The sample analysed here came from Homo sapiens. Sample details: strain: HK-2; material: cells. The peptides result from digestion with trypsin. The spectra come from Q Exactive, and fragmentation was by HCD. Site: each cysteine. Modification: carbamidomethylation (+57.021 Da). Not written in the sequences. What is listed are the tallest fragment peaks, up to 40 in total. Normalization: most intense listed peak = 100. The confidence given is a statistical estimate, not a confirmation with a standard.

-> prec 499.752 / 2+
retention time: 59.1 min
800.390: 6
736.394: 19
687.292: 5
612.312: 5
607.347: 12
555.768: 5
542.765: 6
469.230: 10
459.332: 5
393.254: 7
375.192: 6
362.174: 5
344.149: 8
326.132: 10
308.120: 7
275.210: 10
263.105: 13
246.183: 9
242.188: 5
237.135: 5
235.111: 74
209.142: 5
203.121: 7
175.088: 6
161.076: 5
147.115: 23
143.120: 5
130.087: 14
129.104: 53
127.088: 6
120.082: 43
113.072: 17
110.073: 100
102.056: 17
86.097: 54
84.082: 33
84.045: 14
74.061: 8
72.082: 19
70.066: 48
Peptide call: DFEDVFVK (very strong, 99%)
Theoretical neutral mass: 997.4757 Da
Share of listed intensity explained: 51%
Backbone bonds with an ion: 5 of 7
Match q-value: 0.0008
Protein match: NADH dehydrogenase [ubiquinone] 1 alpha subcomplex subunit 9, mitochondrial (NDUFA9, Q16795)
Residues: 140-147
Taxon: Homo sapiens
Residues the ladder does not order: D1-F2, D4-V5
Assigned peaks:
235.111  a2
129.104  y1-H2O
120.082  F immonium
84.082  K-NH3 immonium
147.115  y1
736.394  y6
72.082  V immonium
102.056  E immonium
84.045  E-H2O immonium
130.087  y1-NH3
263.105  b2
607.347  y5
246.183  y2
344.149  EDV internal
393.254  y3
362.174  DVF internal